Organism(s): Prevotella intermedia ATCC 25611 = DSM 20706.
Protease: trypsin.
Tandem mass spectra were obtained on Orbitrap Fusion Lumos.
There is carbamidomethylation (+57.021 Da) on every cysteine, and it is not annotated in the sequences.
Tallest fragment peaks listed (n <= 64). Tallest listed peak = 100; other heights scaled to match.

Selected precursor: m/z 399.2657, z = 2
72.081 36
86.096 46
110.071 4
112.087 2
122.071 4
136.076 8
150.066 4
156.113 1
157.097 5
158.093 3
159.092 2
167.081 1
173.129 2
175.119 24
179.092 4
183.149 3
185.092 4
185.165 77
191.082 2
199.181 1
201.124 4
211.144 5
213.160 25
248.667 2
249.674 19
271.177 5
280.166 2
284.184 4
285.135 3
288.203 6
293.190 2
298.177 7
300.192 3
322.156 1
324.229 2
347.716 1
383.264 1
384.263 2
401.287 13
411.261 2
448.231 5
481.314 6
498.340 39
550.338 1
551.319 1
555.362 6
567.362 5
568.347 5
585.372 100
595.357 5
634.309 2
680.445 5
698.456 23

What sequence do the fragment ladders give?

With a charge of 2+, the precursor at m/z 399.2657 amounts to 796.517 Da as a neutral molecule.

y ladder from the C-terminus, baseline water + proton = 19.018:
y1 175.119: +156.101 = R
y2 288.203: +113.084 = L/I
y3 401.287: +113.084 = L/I
y4 498.340: +97.053 = P
y5 585.372: +87.032 = S
y6 698.456: +113.084 = L/I
The whole peptide (MH+) lies 99.07 above the last y ion, matching V

The b-ion series, read from the N-terminus, with a start of 1.007 (one proton):
b2 213.160: +212.153 = a mass that would fit L/I + V
b3 300.192: +87.032 = S

The peptide VLSPLLR is the match, with a theoretical mass of 796.517 Da. Telling L from I takes more than these masses.

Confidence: 99%
Fragment ions: y5 (585.372) | a2 (185.165) | immonium L/I (86.096) | y4 (498.340) | immonium V (72.081) | b2 (213.160) | y1 (175.119) | y6 (698.456) | y4(2+) (249.674) | y3 (401.287) | LSP internal (298.177) | y4-NH3 (481.314) | y2 (288.203) | y2-NH3 (271.177) | SP-CO internal (157.097) | y5-NH3 (568.347) | PL internal (211.144) | y6-H2O (680.445) | y5-H2O (567.362) | LS internal (201.124) | SP internal (185.092) | y5-H2O(2+) (284.184) | PL-CO internal (183.149) | b3 (300.192) | y1-NH3 (158.093) | LSPL internal (411.261) | immonium R-NH3 (112.087) | LSP-H2O internal (280.166) | y5(2+) (293.190) | y3-NH3 (384.263) | LS-CO internal (173.129) | PLL internal (324.229) | SP-H2O internal (167.081)